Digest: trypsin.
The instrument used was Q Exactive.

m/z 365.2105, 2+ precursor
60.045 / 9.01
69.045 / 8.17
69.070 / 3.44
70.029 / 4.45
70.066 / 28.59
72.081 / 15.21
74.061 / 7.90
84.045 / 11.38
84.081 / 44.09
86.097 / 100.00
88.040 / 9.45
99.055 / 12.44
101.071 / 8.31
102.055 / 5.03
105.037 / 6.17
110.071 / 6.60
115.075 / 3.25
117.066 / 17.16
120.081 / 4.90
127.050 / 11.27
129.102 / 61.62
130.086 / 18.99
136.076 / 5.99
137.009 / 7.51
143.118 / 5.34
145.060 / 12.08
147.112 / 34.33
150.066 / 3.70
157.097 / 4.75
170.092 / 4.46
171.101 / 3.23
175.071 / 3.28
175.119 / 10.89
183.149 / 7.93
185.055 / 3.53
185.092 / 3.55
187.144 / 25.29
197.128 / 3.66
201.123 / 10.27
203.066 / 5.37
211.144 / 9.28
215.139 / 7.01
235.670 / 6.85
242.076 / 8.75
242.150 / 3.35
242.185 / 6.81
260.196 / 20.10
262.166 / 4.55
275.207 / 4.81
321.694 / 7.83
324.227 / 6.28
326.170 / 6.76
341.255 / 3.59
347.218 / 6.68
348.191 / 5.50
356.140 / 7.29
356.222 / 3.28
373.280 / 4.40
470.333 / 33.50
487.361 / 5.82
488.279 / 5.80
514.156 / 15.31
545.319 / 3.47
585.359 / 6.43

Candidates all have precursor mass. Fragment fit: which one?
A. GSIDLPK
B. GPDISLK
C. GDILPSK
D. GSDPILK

GSDPILK, choice D. Count of matched b and y ions: 3 for A, 2 for B, 1 for C and 7 for D.

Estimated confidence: 90%
Next best: GSDPLIK (prob. 10%)
Peak assignments for the first candidate: 86.10 [immonium L/I], 129.10 [y1-H2O], 84.08 [immonium K-NH3], 147.11 [y1], 470.33 [y4], 70.07 [immonium P], 260.20 [y2], 130.09 [y1-NH3], 117.07 [a2], 145.06 [b2], 127.05 [b2-H2O], 88.04 [immonium D], 211.14 [int PI], 60.05 [immonium S], 242.08 [b3-H2O], 183.15 [int PI-CO], 235.67 [y4²⁺], 242.19 [y2-H2O], 326.17 [int DPI], 585.36 [y5], 324.23 [int PIL], 203.07 [int SD], 373.28 [y3], 185.06 [int SD-H2O], 175.07 [int SD-CO]